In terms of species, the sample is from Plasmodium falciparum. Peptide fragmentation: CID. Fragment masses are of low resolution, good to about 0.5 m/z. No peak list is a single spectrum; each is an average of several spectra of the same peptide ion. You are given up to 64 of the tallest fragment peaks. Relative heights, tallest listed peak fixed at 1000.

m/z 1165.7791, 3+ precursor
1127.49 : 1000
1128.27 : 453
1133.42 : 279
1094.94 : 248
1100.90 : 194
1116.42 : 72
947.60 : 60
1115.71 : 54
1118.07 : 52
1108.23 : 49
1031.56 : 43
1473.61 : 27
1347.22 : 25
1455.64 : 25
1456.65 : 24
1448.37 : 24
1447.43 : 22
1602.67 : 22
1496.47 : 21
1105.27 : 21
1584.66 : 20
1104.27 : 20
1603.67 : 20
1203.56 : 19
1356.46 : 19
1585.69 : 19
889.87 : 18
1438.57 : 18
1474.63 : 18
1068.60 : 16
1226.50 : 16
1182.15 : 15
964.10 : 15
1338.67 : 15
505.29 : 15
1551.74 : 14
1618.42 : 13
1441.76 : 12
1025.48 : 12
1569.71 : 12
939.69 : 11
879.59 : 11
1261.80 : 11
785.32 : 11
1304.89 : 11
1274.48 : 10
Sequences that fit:
1. EKNDQNEEEQNDEPTNKNS(ph)EEES(ph)IENDK (20%)
2. EKNDQNEEEQNDEPT(ph)NKNSEEES(ph)IENDK (20%)
3. EKNDQNEEEQNDEPT(ph)NKNS(ph)EEESIENDK (15%)
These differ only in where the modification sits.
Fragment assignments under the best match:
  947.60 y15++
  1116.42 b9+
  1133.42 prec-H3PO4+++
  1347.22 b22-H2O++
  1447.43 b24-H3PO4++
  1455.64 b12-H2O+
  1473.61 b12+
  1474.63 b12+ iso1
  1584.66 b13-H2O+
  1585.69 b13-H2O+ iso1
  1602.67 b13+
  1603.67 b13+ iso1